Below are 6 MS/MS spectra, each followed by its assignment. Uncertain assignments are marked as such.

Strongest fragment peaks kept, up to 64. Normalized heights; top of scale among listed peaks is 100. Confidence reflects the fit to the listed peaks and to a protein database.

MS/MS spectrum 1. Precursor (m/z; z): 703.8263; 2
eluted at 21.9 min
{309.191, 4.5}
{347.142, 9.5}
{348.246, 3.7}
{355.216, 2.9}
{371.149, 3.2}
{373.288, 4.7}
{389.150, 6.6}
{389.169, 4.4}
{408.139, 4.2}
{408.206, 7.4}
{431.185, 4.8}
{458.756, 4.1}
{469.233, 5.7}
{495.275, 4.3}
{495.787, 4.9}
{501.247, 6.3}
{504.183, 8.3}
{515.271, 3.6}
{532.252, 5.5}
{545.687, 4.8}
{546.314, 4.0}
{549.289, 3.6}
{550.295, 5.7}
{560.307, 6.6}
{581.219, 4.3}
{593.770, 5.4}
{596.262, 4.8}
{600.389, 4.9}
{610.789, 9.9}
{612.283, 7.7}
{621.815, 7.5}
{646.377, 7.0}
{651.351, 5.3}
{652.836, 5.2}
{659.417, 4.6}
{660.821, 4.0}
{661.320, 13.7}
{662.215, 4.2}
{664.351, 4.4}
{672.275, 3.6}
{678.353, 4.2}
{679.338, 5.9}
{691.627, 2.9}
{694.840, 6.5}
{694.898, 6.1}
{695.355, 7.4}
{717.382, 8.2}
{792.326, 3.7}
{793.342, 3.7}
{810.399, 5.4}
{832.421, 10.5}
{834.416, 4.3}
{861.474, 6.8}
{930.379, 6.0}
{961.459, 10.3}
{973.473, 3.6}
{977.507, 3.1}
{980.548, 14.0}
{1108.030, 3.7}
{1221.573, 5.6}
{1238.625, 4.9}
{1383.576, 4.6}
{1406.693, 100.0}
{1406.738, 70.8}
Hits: {"SVC[+57.0215]VEDWNNRK": "fair"}
Peak assignments:
{309.191, 4.5} (none)
{347.142, 9.5} (b3)
{348.246, 3.7} (none)
{355.216, 2.9} (none)
{371.149, 3.2} (none)
{373.288, 4.7} (none)
{389.150, 6.6} (none)
{389.169, 4.4} (none)
{408.139, 4.2} (none)
{408.206, 7.4} (y6-NH3 2+)
{431.185, 4.8} (none)
{458.756, 4.1} (none)
{469.233, 5.7} (none)
{495.275, 4.3} (none)
{495.787, 4.9} (none)
{501.247, 6.3} (none)
{504.183, 8.3} (none)
{515.271, 3.6} (none)
{532.252, 5.5} (none)
{545.687, 4.8} (none)
{546.314, 4.0} (none)
{549.289, 3.6} (none)
{550.295, 5.7} (none)
{560.307, 6.6} (none)
{581.219, 4.3} (none)
{593.770, 5.4} (none)
{596.262, 4.8} (none)
{600.389, 4.9} (none)
{610.789, 9.9} (y9 2+)
{612.283, 7.7} (none)
{621.815, 7.5} (none)
{646.377, 7.0} (none)
{651.351, 5.3} (none)
{652.836, 5.2} (none)
{659.417, 4.6} (none)
{660.821, 4.0} (none)
{661.320, 13.7} (none)
{662.215, 4.2} (none)
{664.351, 4.4} (none)
{672.275, 3.6} (b6-H2O)
{678.353, 4.2} (none)
{679.338, 5.9} (none)
{691.627, 2.9} (none)
{694.840, 6.5} (precursor-H2O 2+)
{694.898, 6.1} (none)
{695.355, 7.4} (none)
{717.382, 8.2} (y5)
{792.326, 3.7} (none)
{793.342, 3.7} (none)
{810.399, 5.4} (none)
{832.421, 10.5} (y6)
{834.416, 4.3} (none)
{861.474, 6.8} (none)
{930.379, 6.0} (none)
{961.459, 10.3} (y7)
{973.473, 3.6} (none)
{977.507, 3.1} (none)
{980.548, 14.0} (none)
{1108.030, 3.7} (none)
{1221.573, 5.6} (none)
{1238.625, 4.9} (none)
{1383.576, 4.6} (none)
{1406.693, 100.0} (none)
{1406.738, 70.8} (none)

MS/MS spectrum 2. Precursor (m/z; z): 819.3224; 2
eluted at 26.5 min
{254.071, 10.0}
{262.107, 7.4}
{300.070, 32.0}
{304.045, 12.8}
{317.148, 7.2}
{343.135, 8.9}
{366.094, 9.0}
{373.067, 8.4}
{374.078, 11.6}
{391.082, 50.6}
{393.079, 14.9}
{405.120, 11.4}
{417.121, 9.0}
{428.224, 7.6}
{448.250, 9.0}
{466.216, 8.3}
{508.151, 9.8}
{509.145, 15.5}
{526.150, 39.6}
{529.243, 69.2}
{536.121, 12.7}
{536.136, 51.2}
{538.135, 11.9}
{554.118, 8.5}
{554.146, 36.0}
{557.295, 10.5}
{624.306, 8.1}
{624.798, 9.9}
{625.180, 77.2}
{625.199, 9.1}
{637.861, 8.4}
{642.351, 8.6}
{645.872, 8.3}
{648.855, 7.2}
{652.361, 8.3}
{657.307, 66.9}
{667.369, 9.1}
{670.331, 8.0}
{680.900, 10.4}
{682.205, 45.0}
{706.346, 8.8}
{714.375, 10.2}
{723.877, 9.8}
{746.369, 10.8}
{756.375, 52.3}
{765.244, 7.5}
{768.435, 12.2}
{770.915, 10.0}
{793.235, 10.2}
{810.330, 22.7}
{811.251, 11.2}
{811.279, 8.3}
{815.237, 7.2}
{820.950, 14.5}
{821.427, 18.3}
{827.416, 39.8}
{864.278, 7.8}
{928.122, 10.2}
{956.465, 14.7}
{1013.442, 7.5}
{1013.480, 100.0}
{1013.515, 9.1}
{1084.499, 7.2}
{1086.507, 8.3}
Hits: {"C[+39.9949]C[+57.0215]SYAGEAVQTQSGH": "good"}
PTMs: cyclised carbamidomethylation on C1 and carbamidomethylation on C2
Intensity explained: 62%
Backbone bonds with an ion: 9 of 14
Peak assignments:
{254.071, 10.0} (none)
{262.107, 7.4} (none)
{300.070, 32.0} (none)
{304.045, 12.8} (b2)
{317.148, 7.2} (int TQS)
{343.135, 8.9} (none)
{366.094, 9.0} (none)
{373.067, 8.4} (b3-H2O)
{374.078, 11.6} (none)
{391.082, 50.6} (b3)
{393.079, 14.9} (none)
{405.120, 11.4} (none)
{417.121, 9.0} (none)
{428.224, 7.6} (none)
{448.250, 9.0} (none)
{466.216, 8.3} (none)
{508.151, 9.8} (none)
{509.145, 15.5} (none)
{526.150, 39.6} (a4)
{529.243, 69.2} (y5)
{536.121, 12.7} (none)
{536.136, 51.2} (b4-H2O)
{538.135, 11.9} (none)
{554.118, 8.5} (none)
{554.146, 36.0} (b4)
{557.295, 10.5} (none)
{624.306, 8.1} (y12 2+)
{624.798, 9.9} (none)
{625.180, 77.2} (b5)
{625.199, 9.1} (none)
{637.861, 8.4} (none)
{642.351, 8.6} (none)
{645.872, 8.3} (none)
{648.855, 7.2} (none)
{652.361, 8.3} (none)
{657.307, 66.9} (y6)
{667.369, 9.1} (none)
{670.331, 8.0} (none)
{680.900, 10.4} (none)
{682.205, 45.0} (b6)
{706.346, 8.8} (none)
{714.375, 10.2} (none)
{723.877, 9.8} (none)
{746.369, 10.8} (none)
{756.375, 52.3} (y7)
{765.244, 7.5} (none)
{768.435, 12.2} (none)
{770.915, 10.0} (none)
{793.235, 10.2} (b7-H2O)
{810.330, 22.7} (precursor-H2O 2+)
{811.251, 11.2} (b7)
{811.279, 8.3} (none)
{815.237, 7.2} (none)
{820.950, 14.5} (none)
{821.427, 18.3} (none)
{827.416, 39.8} (y8)
{864.278, 7.8} (b8-H2O)
{928.122, 10.2} (none)
{956.465, 14.7} (y9)
{1013.442, 7.5} (none)
{1013.480, 100.0} (y10)
{1013.515, 9.1} (none)
{1084.499, 7.2} (y11)
{1086.507, 8.3} (none)

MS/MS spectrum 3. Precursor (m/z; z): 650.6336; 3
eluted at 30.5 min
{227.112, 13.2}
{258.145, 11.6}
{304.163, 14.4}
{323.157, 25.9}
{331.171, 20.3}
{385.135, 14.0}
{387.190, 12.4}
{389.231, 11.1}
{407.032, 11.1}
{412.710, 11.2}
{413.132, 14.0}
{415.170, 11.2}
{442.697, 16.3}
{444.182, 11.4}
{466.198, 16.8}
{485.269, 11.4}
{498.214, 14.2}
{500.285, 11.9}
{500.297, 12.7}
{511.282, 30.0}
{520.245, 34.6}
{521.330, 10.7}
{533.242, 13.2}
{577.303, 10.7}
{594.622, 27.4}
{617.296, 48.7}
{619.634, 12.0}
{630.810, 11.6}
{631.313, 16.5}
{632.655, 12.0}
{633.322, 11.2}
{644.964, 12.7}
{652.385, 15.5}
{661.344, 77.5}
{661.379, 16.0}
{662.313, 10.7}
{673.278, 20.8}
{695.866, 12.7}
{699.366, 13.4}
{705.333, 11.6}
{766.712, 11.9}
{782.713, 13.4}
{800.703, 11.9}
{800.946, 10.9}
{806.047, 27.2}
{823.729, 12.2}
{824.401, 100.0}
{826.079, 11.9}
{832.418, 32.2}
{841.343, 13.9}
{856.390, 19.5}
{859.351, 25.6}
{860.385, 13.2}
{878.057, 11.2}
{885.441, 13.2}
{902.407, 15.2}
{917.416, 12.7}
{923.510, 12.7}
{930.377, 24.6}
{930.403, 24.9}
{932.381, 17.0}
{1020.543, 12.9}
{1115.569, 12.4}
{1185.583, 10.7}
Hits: {"C[+57.0215]DHFLGEAPVYPC[+57.0215]KEK": "good"}
PTMs: carbamidomethylation on C1 and carbamidomethylation on C13
Intensity explained: 36%
Backbone bonds with an ion: 8 of 15
Peak assignments:
{227.112, 13.2} (none)
{258.145, 11.6} (y2-H2O)
{304.163, 14.4} (none)
{323.157, 25.9} (none)
{331.171, 20.3} (y5 2+)
{385.135, 14.0} (a3)
{387.190, 12.4} (none)
{389.231, 11.1} (none)
{407.032, 11.1} (none)
{412.710, 11.2} (y6 2+)
{413.132, 14.0} (b3)
{415.170, 11.2} (none)
{442.697, 16.3} (none)
{444.182, 11.4} (none)
{466.198, 16.8} (none)
{485.269, 11.4} (none)
{498.214, 14.2} (none)
{500.285, 11.9} (none)
{500.297, 12.7} (none)
{511.282, 30.0} (none)
{520.245, 34.6} (none)
{521.330, 10.7} (none)
{533.242, 13.2} (none)
{577.303, 10.7} (none)
{594.622, 27.4} (none)
{617.296, 48.7} (none)
{619.634, 12.0} (none)
{630.810, 11.6} (y11-NH3 2+)
{631.313, 16.5} (y11-NH3 2+ iso1)
{632.655, 12.0} (none)
{633.322, 11.2} (none)
{644.964, 12.7} (precursor-NH3 3+)
{652.385, 15.5} (none)
{661.344, 77.5} (y5)
{661.379, 16.0} (none)
{662.313, 10.7} (none)
{673.278, 20.8} (b5)
{695.866, 12.7} (y12 2+)
{699.366, 13.4} (none)
{705.333, 11.6} (none)
{766.712, 11.9} (none)
{782.713, 13.4} (none)
{800.703, 11.9} (none)
{800.946, 10.9} (none)
{806.047, 27.2} (none)
{823.729, 12.2} (none)
{824.401, 100.0} (y6)
{826.079, 11.9} (none)
{832.418, 32.2} (none)
{841.343, 13.9} (b7-H2O)
{856.390, 19.5} (none)
{859.351, 25.6} (b7)
{860.385, 13.2} (none)
{878.057, 11.2} (none)
{885.441, 13.2} (none)
{902.407, 15.2} (b15 2+)
{917.416, 12.7} (none)
{923.510, 12.7} (none)
{930.377, 24.6} (b8)
{930.403, 24.9} (none)
{932.381, 17.0} (none)
{1020.543, 12.9} (y8)
{1115.569, 12.4} (none)
{1185.583, 10.7} (none)

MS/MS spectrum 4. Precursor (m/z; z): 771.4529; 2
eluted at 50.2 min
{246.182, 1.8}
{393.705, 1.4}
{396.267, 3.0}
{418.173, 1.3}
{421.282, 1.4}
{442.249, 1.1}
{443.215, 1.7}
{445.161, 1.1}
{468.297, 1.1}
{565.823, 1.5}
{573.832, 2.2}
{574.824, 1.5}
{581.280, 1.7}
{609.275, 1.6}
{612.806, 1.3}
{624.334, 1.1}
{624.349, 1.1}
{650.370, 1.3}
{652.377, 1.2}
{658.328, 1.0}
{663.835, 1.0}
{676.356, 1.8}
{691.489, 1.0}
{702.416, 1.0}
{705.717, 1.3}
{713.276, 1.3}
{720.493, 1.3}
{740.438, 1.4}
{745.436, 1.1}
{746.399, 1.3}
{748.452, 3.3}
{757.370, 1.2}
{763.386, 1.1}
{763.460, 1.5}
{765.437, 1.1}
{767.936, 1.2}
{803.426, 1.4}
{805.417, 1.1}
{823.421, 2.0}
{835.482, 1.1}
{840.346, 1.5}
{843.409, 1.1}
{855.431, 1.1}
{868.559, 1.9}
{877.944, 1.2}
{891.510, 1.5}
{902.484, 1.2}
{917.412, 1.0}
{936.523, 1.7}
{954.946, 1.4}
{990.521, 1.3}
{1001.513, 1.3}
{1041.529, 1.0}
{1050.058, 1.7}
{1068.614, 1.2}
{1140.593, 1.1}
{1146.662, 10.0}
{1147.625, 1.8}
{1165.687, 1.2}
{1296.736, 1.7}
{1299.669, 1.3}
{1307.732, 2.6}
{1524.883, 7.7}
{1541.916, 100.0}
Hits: unknown

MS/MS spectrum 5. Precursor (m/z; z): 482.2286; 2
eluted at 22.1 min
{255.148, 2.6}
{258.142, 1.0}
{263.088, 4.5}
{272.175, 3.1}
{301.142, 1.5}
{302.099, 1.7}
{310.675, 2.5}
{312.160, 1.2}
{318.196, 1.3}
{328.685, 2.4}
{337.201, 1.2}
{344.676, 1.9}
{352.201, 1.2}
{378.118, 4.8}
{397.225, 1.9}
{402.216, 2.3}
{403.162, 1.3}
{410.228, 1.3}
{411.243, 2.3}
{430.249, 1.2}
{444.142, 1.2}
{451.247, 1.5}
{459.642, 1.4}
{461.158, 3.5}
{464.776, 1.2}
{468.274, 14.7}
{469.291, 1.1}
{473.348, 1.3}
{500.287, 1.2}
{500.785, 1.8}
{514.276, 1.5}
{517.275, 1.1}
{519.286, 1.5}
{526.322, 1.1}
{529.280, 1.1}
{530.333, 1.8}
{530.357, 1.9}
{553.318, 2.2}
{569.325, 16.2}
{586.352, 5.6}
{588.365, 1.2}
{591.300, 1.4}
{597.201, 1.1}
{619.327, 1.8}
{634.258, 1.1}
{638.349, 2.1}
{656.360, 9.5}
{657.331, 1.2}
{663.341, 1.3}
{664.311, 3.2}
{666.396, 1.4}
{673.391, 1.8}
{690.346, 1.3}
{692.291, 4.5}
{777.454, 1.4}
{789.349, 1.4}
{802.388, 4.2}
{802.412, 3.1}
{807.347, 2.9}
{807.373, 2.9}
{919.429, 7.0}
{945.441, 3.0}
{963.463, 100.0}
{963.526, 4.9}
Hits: {"C[+39.9949]FSTGRPR": "tentative"}
Peak assignments:
{255.148, 2.6} (y2-NH3)
{258.142, 1.0} (none)
{263.088, 4.5} (a2)
{272.175, 3.1} (y2)
{301.142, 1.5} (none)
{302.099, 1.7} (none)
{310.675, 2.5} (none)
{312.160, 1.2} (none)
{318.196, 1.3} (none)
{328.685, 2.4} (y6-NH3 2+)
{337.201, 1.2} (none)
{344.676, 1.9} (none)
{352.201, 1.2} (none)
{378.118, 4.8} (b3)
{397.225, 1.9} (none)
{402.216, 2.3} (y7-NH3 2+)
{403.162, 1.3} (none)
{410.228, 1.3} (none)
{411.243, 2.3} (none)
{430.249, 1.2} (none)
{444.142, 1.2} (none)
{451.247, 1.5} (none)
{459.642, 1.4} (none)
{461.158, 3.5} (b4-H2O)
{464.776, 1.2} (none)
{468.274, 14.7} (y4-NH3)
{469.291, 1.1} (none)
{473.348, 1.3} (none)
{500.287, 1.2} (none)
{500.785, 1.8} (none)
{514.276, 1.5} (none)
{517.275, 1.1} (none)
{519.286, 1.5} (none)
{526.322, 1.1} (none)
{529.280, 1.1} (none)
{530.333, 1.8} (none)
{530.357, 1.9} (none)
{553.318, 2.2} (none)
{569.325, 16.2} (y5-NH3)
{586.352, 5.6} (y5)
{588.365, 1.2} (none)
{591.300, 1.4} (none)
{597.201, 1.1} (none)
{619.327, 1.8} (none)
{634.258, 1.1} (none)
{638.349, 2.1} (none)
{656.360, 9.5} (y6-NH3)
{657.331, 1.2} (none)
{663.341, 1.3} (none)
{664.311, 3.2} (none)
{666.396, 1.4} (none)
{673.391, 1.8} (y6)
{690.346, 1.3} (none)
{692.291, 4.5} (b6)
{777.454, 1.4} (none)
{789.349, 1.4} (b7)
{802.388, 4.2} (none)
{802.412, 3.1} (none)
{807.347, 2.9} (none)
{807.373, 2.9} (none)
{919.429, 7.0} (none)
{945.441, 3.0} (none)
{963.463, 100.0} (precursor)
{963.526, 4.9} (none)

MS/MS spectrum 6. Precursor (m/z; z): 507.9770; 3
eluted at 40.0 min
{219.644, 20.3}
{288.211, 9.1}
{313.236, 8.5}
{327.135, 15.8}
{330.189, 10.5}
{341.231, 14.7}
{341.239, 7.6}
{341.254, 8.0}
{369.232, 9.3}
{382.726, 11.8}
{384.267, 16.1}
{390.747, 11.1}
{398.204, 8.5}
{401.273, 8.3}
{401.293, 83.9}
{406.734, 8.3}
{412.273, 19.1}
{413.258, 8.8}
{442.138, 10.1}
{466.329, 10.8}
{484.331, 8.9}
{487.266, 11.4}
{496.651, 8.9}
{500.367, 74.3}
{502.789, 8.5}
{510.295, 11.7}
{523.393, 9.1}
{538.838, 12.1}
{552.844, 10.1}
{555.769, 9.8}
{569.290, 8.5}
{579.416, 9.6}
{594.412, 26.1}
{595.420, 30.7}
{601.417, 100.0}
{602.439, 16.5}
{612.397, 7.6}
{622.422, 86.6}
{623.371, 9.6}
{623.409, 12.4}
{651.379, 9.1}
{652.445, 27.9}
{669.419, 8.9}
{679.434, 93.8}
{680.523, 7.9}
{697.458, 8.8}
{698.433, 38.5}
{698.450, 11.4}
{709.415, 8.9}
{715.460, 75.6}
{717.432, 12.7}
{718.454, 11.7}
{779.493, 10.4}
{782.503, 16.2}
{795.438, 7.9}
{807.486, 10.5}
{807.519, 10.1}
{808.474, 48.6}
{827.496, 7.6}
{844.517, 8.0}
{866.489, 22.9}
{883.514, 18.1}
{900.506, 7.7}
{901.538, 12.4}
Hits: {"ALRAPLGQNTVLLR": "good"}
PTMs: none
Intensity explained: 57%
Backbone bonds with an ion: 10 of 13
Peak assignments:
{219.644, 20.3} (none)
{288.211, 9.1} (y2)
{313.236, 8.5} (a3)
{327.135, 15.8} (none)
{330.189, 10.5} (none)
{341.231, 14.7} (b3)
{341.239, 7.6} (none)
{341.254, 8.0} (none)
{369.232, 9.3} (none)
{382.726, 11.8} (none)
{384.267, 16.1} (y3-NH3)
{390.747, 11.1} (none)
{398.204, 8.5} (none)
{401.273, 8.3} (none)
{401.293, 83.9} (y3)
{406.734, 8.3} (none)
{412.273, 19.1} (b4)
{413.258, 8.8} (y7-H2O 2+)
{442.138, 10.1} (none)
{466.329, 10.8} (none)
{484.331, 8.9} (none)
{487.266, 11.4} (none)
{496.651, 8.9} (none)
{500.367, 74.3} (y4)
{502.789, 8.5} (b10-H2O 2+)
{510.295, 11.7} (none)
{523.393, 9.1} (none)
{538.838, 12.1} (none)
{552.844, 10.1} (none)
{555.769, 9.8} (none)
{569.290, 8.5} (none)
{579.416, 9.6} (none)
{594.412, 26.1} (a6)
{595.420, 30.7} (none)
{601.417, 100.0} (y5)
{602.439, 16.5} (none)
{612.397, 7.6} (none)
{622.422, 86.6} (b6)
{623.371, 9.6} (none)
{623.409, 12.4} (none)
{651.379, 9.1} (none)
{652.445, 27.9} (none)
{669.419, 8.9} (y12 2+)
{679.434, 93.8} (b7)
{680.523, 7.9} (none)
{697.458, 8.8} (y6-H2O)
{698.433, 38.5} (y6-NH3)
{698.450, 11.4} (none)
{709.415, 8.9} (none)
{715.460, 75.6} (y6)
{717.432, 12.7} (y13-NH3 2+)
{718.454, 11.7} (none)
{779.493, 10.4} (none)
{782.503, 16.2} (none)
{795.438, 7.9} (none)
{807.486, 10.5} (b8)
{807.519, 10.1} (none)
{808.474, 48.6} (none)
{827.496, 7.6} (none)
{844.517, 8.0} (none)
{866.489, 22.9} (none)
{883.514, 18.1} (y8-NH3)
{900.506, 7.7} (none)
{901.538, 12.4} (none)

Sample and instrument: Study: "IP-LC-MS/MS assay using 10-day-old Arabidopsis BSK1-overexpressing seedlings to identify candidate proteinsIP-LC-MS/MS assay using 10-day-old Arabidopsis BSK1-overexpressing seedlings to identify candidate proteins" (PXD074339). The sample was taken from Arabidopsis thaliana. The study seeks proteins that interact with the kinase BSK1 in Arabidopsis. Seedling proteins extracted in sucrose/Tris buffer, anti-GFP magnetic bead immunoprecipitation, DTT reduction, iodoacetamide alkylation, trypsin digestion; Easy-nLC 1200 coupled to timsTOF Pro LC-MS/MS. Sample conditions: material: seedlings; time: 10 days; extract: anti-GFP immunoprecipitation. Protease: trypsin. The peptide ions were fragmented by CID; the mass spectrometer was timsTOF Pro.